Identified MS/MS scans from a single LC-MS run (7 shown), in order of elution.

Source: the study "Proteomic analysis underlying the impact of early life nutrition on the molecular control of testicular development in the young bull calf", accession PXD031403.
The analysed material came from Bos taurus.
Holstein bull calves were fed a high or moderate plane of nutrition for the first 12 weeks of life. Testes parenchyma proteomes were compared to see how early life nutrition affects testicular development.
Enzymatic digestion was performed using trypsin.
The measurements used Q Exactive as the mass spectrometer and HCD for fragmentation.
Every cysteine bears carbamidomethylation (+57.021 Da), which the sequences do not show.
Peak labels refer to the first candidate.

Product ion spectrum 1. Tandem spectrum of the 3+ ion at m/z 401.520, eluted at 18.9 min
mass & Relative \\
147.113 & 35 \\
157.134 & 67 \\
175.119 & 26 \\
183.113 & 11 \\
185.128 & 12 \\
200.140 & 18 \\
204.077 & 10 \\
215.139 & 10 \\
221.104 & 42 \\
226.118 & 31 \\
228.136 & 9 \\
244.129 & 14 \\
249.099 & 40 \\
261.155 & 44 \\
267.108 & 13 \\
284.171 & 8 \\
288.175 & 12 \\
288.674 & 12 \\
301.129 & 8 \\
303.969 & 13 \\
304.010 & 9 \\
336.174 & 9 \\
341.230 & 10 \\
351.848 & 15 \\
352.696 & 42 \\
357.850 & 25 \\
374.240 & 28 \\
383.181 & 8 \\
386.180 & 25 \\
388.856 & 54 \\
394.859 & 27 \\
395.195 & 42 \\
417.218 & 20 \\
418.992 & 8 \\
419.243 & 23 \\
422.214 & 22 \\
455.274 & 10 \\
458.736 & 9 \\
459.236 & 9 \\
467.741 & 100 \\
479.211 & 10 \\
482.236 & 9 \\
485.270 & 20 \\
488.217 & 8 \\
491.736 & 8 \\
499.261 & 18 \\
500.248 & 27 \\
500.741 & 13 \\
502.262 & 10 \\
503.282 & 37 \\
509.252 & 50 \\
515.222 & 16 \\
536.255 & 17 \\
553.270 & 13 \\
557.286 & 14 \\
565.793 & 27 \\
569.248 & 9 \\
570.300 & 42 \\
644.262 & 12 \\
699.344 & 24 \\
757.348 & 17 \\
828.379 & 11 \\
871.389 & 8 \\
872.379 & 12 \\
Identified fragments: y1 at 147.113; y2 at 284.171; y4 at 500.248; y8 2+ at 488.217; b2 at 228.136; y4-H2O at 482.236; y5-H2O at 553.270; y7-H2O at 828.379; y8-H2O 2+ at 479.211; a2 at 200.140
Ranked matches: {"NIEQM[Oxidation]ATDHK": "probable"}
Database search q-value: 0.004 | Protein's organism: Bos taurus | Residues the ladder does not order: N1-I2, E3-A6, T7-D8

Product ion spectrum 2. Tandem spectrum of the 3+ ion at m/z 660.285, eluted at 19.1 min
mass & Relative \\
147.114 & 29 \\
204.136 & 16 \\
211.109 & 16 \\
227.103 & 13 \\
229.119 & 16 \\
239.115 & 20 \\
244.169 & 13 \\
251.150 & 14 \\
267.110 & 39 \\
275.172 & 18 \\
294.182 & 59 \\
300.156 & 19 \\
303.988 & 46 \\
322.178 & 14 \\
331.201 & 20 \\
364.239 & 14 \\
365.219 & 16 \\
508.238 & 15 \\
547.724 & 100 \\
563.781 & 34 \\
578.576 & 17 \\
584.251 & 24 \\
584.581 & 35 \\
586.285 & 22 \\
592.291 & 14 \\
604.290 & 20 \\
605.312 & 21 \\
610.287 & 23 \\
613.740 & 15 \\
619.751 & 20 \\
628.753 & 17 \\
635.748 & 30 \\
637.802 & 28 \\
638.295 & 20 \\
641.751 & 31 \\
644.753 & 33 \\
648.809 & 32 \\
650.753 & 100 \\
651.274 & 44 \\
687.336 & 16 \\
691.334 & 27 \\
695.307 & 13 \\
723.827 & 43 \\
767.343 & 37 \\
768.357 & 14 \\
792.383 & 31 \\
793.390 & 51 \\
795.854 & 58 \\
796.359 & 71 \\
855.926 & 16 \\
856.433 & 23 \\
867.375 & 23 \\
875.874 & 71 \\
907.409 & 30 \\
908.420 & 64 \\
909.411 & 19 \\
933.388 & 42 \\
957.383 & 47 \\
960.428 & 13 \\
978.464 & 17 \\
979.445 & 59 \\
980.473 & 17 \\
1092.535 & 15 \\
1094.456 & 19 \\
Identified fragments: y1 at 147.114; y2 at 244.169; y3 at 331.201; y6 at 604.290; y10 at 960.428; y13 2+ at 637.802; y14 2+ at 695.307; y15 2+ at 723.827; y16 2+ at 767.343; y17 2+ at 795.854; y18 2+ at 875.874; y18 3+ at 584.251; y19 2+ at 933.388; b2 at 229.119; y6-H2O at 586.285; b2-H2O at 211.109; y18 3+ isotope at 584.581; y17 2+ isotope at 796.359
Ranked matches: {"LDCGSGDASRPGSDSADSPK": "secure"}
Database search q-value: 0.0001 | Residues the ladder does not order: A8-R10, P11-D14, S15-D17

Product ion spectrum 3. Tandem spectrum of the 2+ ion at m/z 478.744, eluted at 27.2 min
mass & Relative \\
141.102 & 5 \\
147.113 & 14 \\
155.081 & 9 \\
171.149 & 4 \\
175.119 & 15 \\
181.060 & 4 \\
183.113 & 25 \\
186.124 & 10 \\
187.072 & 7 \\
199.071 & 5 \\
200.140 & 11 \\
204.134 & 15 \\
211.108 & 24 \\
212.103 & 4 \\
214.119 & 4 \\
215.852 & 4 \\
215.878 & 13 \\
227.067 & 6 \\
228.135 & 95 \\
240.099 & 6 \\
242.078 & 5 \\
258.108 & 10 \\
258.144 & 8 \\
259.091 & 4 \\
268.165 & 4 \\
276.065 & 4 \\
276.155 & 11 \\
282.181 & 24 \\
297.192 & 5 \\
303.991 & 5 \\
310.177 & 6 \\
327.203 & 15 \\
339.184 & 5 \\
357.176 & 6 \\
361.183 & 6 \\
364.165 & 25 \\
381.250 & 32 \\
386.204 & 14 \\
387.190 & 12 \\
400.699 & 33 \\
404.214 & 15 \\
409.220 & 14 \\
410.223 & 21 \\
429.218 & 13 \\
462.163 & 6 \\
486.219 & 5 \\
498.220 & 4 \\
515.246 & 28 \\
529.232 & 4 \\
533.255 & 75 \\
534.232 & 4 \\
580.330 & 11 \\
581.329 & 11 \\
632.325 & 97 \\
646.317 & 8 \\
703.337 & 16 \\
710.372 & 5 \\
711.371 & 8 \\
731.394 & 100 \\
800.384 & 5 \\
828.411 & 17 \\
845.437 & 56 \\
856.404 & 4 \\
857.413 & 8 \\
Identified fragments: y1 at 175.119; y3 at 361.183; y6 at 646.317; y7 at 703.337; y8 at 800.384; y8 2+ at 400.699; y9 at 857.413
Ranked matches: {"VGPGLGDGER": "probable"}
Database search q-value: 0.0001 | Protein's organism: Bos taurus | Residues the ladder does not order: L5-D7, G8-E9

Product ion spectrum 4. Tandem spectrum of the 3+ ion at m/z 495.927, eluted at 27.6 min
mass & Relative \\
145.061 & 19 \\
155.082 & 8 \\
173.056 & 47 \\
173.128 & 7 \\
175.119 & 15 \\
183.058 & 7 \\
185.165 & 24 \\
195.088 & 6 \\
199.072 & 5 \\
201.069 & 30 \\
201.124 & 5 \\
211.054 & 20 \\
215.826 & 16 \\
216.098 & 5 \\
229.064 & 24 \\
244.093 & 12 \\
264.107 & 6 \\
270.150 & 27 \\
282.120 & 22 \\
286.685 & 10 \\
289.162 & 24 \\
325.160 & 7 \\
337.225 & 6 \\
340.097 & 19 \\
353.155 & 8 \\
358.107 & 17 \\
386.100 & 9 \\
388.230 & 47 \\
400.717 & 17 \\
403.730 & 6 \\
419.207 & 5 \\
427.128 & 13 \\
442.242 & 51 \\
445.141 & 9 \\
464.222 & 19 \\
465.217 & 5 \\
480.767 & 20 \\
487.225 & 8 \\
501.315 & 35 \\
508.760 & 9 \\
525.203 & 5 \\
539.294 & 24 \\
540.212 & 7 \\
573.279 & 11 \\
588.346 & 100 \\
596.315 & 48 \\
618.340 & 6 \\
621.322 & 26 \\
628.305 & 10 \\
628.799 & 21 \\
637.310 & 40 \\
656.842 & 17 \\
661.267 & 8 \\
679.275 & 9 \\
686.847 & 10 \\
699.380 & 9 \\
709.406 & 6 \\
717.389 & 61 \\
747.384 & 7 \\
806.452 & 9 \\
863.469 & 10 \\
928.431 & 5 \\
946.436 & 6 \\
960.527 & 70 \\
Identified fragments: y1 at 175.119; y4 2+ at 286.685; y8 2+ at 508.760; y9 2+ at 573.279; y10 2+ at 637.310; y11 2+ at 686.847; y10-H2O 2+ at 628.305; y10-NH3 2+ at 628.799; a2 at 185.165
Ranked matches: {"LVQEAEEDQRIR": "probable"}
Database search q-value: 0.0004 | Protein's organism: Bos taurus | Residues the ladder does not order: A5-D8, Q9-I11

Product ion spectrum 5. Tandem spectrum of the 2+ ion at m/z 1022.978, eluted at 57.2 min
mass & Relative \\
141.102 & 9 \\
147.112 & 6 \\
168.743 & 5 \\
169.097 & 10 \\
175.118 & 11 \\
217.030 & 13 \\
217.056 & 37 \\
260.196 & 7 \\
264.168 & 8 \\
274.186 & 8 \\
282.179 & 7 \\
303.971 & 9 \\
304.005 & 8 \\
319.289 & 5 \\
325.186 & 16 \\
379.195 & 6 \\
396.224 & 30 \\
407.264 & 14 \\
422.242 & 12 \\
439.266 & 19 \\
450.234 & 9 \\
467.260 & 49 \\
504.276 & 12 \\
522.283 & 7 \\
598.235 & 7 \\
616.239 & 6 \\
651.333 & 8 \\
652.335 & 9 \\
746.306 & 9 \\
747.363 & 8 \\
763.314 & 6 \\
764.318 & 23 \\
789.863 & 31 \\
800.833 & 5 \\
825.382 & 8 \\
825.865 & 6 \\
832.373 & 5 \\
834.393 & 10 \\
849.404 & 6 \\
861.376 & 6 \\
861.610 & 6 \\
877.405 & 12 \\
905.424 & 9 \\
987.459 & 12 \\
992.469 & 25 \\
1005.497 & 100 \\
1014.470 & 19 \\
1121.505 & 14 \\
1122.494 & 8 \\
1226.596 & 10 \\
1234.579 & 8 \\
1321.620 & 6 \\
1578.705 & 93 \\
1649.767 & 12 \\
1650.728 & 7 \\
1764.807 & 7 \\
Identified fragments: y1 at 175.118; y2 at 274.186; y4 at 504.276; y6 at 747.363; y7 at 834.393; y8 at 905.424; y9 at 992.469; y10 at 1121.505; y11 at 1234.579; y12 at 1321.620; y14 at 1578.705; y14 2+ at 789.863; y15 2+ at 825.382; y18 2+ at 987.459; b2 at 169.097; b3 at 282.179; b4 at 396.224; b5 at 467.260; b3-H2O at 264.168; b4-NH3 at 379.195; b5-NH3 at 450.234; a2 at 141.102; a5 at 439.266; precursor-NH3 2+ at 1014.470; internal PLN at 325.186
Ranked matches: {"APLNAPCSLESASQDTEVR": "probable"}
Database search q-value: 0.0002 | Protein's organism: Bos taurus | Residues the ladder does not order: P6-C7, Q14-D15, T16-E17

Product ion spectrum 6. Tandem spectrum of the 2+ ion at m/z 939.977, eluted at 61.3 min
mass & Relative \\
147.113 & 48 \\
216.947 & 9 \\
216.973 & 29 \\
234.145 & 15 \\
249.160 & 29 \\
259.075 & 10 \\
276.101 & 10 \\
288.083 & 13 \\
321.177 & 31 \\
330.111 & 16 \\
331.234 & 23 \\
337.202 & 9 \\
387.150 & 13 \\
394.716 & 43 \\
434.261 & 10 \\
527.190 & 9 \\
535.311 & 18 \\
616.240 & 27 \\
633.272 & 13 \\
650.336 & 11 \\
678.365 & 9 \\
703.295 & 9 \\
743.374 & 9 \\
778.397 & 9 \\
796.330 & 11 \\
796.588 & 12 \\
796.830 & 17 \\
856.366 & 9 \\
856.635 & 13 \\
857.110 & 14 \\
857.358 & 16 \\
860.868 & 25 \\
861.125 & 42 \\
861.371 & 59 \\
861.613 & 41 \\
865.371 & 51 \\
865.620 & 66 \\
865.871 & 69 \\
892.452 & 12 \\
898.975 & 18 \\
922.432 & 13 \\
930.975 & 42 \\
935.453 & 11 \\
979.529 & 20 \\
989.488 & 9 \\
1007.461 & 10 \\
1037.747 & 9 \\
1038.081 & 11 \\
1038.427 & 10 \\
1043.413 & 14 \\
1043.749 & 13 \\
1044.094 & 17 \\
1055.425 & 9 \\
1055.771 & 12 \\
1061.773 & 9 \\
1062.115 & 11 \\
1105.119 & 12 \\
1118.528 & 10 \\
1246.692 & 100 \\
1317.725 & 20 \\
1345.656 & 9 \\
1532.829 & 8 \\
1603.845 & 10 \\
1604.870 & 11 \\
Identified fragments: y1 at 147.113; y6 at 678.365; y9 at 979.529; y12 at 1246.692; y13 at 1317.725; y15 at 1532.829; y16 at 1603.845; b2 at 276.101; b6 at 633.272; b2-NH3 at 259.075; b3-NH3 at 330.111; b6-NH3 at 616.240; precursor-H2O 2+ at 930.975
Ranked matches: {"QM[Oxidation]ASQAPAVSTLTESTLK": "probable"}
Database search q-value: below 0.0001 | Protein's organism: Bos taurus | Residues the ladder does not order: Q1-M2, S4-Q5, P7-V9, S10-L12, T13-L17

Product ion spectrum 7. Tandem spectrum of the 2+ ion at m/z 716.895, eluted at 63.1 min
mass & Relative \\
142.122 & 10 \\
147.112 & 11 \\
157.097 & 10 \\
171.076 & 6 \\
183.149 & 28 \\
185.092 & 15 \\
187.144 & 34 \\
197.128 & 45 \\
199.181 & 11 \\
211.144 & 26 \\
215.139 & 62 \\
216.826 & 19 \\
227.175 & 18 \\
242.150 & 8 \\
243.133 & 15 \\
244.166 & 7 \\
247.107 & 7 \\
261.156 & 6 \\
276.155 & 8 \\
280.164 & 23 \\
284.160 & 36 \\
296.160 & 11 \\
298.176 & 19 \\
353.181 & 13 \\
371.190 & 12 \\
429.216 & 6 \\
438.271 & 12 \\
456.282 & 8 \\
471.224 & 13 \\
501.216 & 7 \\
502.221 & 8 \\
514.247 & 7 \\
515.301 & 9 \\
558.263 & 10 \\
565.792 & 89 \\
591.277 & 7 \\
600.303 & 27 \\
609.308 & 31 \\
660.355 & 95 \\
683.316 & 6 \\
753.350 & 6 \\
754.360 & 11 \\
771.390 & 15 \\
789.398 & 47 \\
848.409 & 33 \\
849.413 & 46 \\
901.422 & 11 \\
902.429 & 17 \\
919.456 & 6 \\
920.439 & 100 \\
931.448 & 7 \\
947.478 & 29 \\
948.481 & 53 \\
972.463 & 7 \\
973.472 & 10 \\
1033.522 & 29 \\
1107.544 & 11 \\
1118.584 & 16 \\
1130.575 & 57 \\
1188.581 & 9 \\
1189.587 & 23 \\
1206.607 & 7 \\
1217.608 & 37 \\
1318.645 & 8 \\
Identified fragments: y5 at 515.301; y8 at 919.456; y10 at 1107.544; y11 at 1206.607; y12 2+ at 660.355; b2 at 227.175; y8-NH3 at 902.429; y11-H2O at 1188.581; y11-NH3 at 1189.587; a2 at 199.181
Ranked matches: {"ILVSTQFEPTAAR": "probable"}
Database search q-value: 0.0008 | Protein's organism: Bos taurus | Residues the ladder does not order: S4-T5, Q6-E8, P9-R13